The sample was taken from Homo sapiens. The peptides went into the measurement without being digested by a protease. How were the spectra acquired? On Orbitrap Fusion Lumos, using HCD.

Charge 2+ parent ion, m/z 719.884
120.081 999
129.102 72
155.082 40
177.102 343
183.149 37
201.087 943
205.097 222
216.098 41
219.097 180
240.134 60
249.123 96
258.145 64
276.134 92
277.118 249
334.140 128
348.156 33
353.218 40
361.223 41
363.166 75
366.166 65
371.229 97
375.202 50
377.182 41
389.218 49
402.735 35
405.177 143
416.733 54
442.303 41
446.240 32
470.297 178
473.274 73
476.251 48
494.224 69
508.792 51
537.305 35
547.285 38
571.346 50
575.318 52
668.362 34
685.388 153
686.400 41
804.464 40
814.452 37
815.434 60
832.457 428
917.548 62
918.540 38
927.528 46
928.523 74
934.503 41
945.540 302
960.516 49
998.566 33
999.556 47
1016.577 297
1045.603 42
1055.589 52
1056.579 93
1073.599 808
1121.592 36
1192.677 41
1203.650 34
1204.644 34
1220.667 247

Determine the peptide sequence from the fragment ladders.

The precursor, m/z 719.884 with charge state 2+, has neutral mass 1437.753 Da.

Stepping through the y ions from the C-terminus, beginning from water plus a proton (19.018):
y2 219.097: +200.079 = a gap that could be A + E, or C + P
y3 366.166: +147.069 = F
y? 494.224: +128.058 = a gap that could be Q, or A + G
The gap from the last y ion to the whole peptide (MH+) is 944.54, which corresponds to an unassigned stretch

We read the b series from the N-terminus, starting from a proton (1.007):
b2 258.145: +257.138 = a gap that could be E + K, or R + T
b3 371.229: +113.084 = L/I
b4 470.297: +99.068 = V
b5 571.346: +101.049 = T
b6 685.388: +114.042 = N
b7 832.457: +147.069 = F
b8 945.540: +113.083 = L/I
b9 1016.577: +71.037 = A
b10 1073.599: +57.022 = G
b11 1220.667: +147.068 = F
What remains between the final b ion and the whole peptide (MH+, less water)? 200.08 = a gap that could be A + E

These steps get as far as {257.138}LVTNFLAGF{200.079}, leaving the gaps open. L = Leu or Ile.

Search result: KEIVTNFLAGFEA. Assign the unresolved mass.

257.138 Da is KE, whose residues add up to 257.138.
200.079 Da is EA, whose residues add up to 200.080.
The peptide's calculated mass is 1437.750 Da.

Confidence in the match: confident
Explained peaks: 120.08 -> imm F | 201.09 -> y2-H2O | 1073.60 -> b10 | 832.46 -> b7 | 177.10 -> internal GF-CO | 945.54 -> b8 | 1016.58 -> b9 | 277.12 -> internal FE | 1220.67 -> b11 | 205.10 -> internal GF | 219.10 -> y2 | 470.30 -> b4 | 685.39 -> b6 | 405.18 -> y4-H2O | 334.14 -> internal GFE | 371.23 -> b3 | 249.12 -> internal FE-CO | 1056.58 -> b10-NH3 | 276.13 -> internal AGF | 363.17 -> internal TNF | 473.27 -> b8^2 | 494.22 -> y5 | 366.17 -> y3 | 258.15 -> b2 | 917.55 -> a8 | 815.43 -> b7-NH3 | 240.13 -> b2-H2O | 416.73 -> b7^2 | 1055.59 -> b10-H2O | 508.79 -> b9^2 | 375.20 -> internal NFL | 571.35 -> b5 | 389.22 -> internal FLAG | 476.25 -> internal TNFL | 999.56 -> b9-NH3 | 927.53 -> b8-H2O | 1045.60 -> a10 | 1192.68 -> a11 | 216.10 -> internal TN | 442.30 -> a4 | 804.46 -> a7 | 353.22 -> b3-H2O | 814.45 -> b7-H2O | 537.31 -> b10^2 | 1204.64 -> b11-NH3+i | 1203.65 -> b11-NH3 | 668.36 -> b6-NH3 | 998.57 -> b9-H2O | 348.16 -> y3-H2O | 446.24 -> internal NFLA